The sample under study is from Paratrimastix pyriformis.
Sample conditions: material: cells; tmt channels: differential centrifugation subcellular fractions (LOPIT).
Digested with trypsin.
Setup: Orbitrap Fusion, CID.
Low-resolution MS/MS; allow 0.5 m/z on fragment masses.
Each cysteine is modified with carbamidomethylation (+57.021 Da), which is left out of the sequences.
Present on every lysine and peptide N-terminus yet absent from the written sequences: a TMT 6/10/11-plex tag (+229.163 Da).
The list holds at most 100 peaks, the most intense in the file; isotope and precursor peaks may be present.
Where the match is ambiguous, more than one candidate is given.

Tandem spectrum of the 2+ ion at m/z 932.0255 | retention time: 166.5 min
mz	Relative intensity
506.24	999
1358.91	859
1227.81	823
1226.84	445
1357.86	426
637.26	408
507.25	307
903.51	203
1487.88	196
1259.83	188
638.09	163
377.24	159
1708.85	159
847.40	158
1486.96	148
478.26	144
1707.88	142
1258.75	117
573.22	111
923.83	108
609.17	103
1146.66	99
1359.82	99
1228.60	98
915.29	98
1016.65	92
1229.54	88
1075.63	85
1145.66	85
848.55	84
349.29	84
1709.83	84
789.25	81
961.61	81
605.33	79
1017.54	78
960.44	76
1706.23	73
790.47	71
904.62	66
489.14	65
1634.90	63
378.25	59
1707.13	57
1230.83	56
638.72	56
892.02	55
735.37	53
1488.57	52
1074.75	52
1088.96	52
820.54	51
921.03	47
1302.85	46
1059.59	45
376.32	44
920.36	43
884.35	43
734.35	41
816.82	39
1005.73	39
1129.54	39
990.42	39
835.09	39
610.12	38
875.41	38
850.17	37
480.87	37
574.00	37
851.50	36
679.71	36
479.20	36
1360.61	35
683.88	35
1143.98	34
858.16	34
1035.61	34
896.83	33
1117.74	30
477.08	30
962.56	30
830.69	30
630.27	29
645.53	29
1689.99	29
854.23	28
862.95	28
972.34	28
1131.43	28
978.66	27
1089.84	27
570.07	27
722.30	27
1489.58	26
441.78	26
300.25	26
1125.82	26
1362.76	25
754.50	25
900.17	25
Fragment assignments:
y5: 605.33
y7: 789.25
y8: 903.51
y9: 1016.65
y10: 1129.54
y11: 1226.84
y12: 1357.86
y13: 1486.96
b1: 377.24
b3: 637.26
b4: 734.35
b5: 847.40
b6: 960.44
b7: 1074.75
b8: 1145.66
b9: 1258.75
a1: 349.29
a2: 478.26
a3: 609.17
y4 or b2: 506.24
parent-NH3 2+: 923.83
b1 13C: 378.25
b3 13C: 638.09
b5 13C: 848.55
y8 13C: 904.62
Interpretation: FEMPLLNALVPAYR 99%
Chemical formula: C85[13C]4H140N19[15N]O21S
Theoretical neutral mass: 1862.0327 Da
Bonds covered: 9 of 13
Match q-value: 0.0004
Source protein: Methylenetetrahydrofolate reductase 1 (PAPYR_5097, A0ABQ8UQQ9)
Position in protein: 322-335
Protein's organism: Paratrimastix pyriformis
Measured neutral mass: 1862.036 Da
Order not fixed by the main ion series: V10-R14